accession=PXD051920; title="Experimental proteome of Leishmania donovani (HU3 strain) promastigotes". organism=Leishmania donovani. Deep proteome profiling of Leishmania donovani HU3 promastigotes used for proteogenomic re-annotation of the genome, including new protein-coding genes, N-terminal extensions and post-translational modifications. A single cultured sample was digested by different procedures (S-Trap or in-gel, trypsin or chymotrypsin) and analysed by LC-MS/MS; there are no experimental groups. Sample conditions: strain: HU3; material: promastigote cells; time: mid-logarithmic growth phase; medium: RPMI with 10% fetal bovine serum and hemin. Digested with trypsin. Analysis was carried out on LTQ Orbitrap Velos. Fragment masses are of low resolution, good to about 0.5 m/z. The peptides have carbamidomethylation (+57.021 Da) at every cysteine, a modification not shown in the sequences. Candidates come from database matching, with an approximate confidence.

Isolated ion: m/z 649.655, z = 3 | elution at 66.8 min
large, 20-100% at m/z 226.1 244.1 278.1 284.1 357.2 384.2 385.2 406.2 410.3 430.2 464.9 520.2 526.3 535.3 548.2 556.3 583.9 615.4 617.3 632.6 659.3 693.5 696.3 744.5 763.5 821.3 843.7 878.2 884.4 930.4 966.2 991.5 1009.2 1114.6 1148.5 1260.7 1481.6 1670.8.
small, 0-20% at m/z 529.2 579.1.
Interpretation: ENGFEHPSEVQHQALPK (confidence 0.90)
Modifications: none
Intensity explained: 36%
Measured neutral mass: 1945.943 Da
Residues whose order the peaks leave open: E1-H6, P7-V10, Q13-A14, L15-K17
Annotation:
357.2  y3
556.3  y5
693.5  y6
821.3  y7
617.3  y11++
464.9  b12+++
410.3  y4-H2O
284.1  b3-NH3
430.2  b4-H2O
226.1  b2-H2O or y2-H2O
244.1  y2 or b2
696.3  b12++ or b6-H2O